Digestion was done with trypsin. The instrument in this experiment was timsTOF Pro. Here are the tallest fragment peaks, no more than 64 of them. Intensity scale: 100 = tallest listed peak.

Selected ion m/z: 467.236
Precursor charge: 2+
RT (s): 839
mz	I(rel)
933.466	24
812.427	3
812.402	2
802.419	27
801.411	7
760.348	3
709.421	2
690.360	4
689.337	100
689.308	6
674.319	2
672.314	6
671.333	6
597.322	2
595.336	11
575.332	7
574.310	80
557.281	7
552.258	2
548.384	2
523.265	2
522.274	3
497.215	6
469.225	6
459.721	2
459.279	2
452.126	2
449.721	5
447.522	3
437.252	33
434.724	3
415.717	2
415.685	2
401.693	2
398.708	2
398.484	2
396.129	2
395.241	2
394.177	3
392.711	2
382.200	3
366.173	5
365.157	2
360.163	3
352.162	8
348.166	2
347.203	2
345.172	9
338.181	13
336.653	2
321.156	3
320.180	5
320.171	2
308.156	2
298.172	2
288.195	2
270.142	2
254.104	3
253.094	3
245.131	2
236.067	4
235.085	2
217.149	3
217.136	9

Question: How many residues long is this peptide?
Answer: 7 residues long.

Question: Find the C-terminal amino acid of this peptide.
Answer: Arginine (R).

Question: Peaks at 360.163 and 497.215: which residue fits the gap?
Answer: With a residue mass of 137.059, histidine (H) matches the gap of 137.052.

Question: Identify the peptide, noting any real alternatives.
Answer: MIDHVYR (confidence 99%)

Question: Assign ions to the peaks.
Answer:
217.136 → a2
245.131 → b2
253.094 → internal DH
320.171 → y2-H2O
321.156 → y2-NH3
336.653 → y5-NH3(2+)
338.181 → y2
345.172 → y5(2+)
352.162 → internal DHV
360.163 → b3
392.711 → y6-H2O(2+)
437.252 → y3
469.225 → a4
497.215 → b4
557.281 → y4-NH3
574.310 → y4
671.333 → y5-H2O
672.314 → y5-NH3
689.337 → y5
802.419 → y6
933.466 → p